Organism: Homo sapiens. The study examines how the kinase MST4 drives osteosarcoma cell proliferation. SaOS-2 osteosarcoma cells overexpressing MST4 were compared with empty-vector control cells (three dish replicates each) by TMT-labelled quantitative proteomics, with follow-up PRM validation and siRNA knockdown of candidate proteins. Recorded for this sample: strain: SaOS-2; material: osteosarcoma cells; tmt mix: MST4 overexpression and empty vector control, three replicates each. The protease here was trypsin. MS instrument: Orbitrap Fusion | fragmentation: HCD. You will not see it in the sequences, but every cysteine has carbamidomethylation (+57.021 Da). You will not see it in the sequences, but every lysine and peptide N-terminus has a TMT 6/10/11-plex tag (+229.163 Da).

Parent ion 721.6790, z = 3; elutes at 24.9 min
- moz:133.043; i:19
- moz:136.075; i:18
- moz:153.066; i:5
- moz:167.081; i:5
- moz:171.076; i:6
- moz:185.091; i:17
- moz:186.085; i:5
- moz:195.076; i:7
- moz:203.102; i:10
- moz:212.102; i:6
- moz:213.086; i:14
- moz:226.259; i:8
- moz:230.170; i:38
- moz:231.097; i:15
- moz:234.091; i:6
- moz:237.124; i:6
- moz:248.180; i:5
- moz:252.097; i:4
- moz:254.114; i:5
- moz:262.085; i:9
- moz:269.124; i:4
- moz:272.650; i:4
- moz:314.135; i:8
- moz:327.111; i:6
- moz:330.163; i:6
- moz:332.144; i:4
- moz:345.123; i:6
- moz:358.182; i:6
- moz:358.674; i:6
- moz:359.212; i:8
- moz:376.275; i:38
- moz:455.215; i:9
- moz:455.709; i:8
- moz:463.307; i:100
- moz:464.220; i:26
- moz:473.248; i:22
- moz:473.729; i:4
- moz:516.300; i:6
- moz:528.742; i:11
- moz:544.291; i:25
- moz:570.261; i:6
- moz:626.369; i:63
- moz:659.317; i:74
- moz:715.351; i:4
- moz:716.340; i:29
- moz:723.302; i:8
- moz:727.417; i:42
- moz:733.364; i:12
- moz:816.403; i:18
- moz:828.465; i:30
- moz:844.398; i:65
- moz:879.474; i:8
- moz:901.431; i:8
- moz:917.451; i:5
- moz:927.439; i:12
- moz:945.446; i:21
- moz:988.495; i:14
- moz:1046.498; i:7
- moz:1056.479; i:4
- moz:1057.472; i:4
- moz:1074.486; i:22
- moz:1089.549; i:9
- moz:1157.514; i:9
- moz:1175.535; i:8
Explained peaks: 376.28: y1 +K | 463.31: y2 +S | 626.37: y3 +Y | 727.42: y4 +T | 828.47: y5 +T | 988.50: y6 +C | 1089.55: y7 +T | 359.21: b1 +E | 544.29: b3 +NA | 659.32: b4 +D | 716.34: b5 +G | 844.40: b6 +Q | 945.45: b7 +T | 1074.49: b8 +E | 1175.54: b9 +T | 927.44: b7-H2O | 1056.48: b8-H2O | 1157.51: b9-H2O | 516.30: a3 | 816.40: a6 | 917.45: a7 | 1046.50: a8 | 185.09: int(TT-H2O) | 186.09: int(NA) | 203.10: int(TT) | 213.09: int(TE-H2O) | 231.10: int(TE) | 234.09: int(TC-CO) | 262.09: int(TC) | 314.14: int(TET-H2O) | 332.14: int(TET) | 133.04: Imm-C(cam) | 136.08: Imm-Y | 230.17: whole tag
Leading candidate: ENADGQTETCTTYSK (99%)
Mods: only the fixed ones
Monoisotopic mass: 2162.0203 Da
Precursor error: -2.4 ppm
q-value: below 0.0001
Protein: Phagosome assembly factor 1 (PHAF1, Q9BSU1)
Protein positions: 336-350
Species: Homo sapiens
Neutral mass: 2162.015 Da
Stretches of unproven order: N2-A3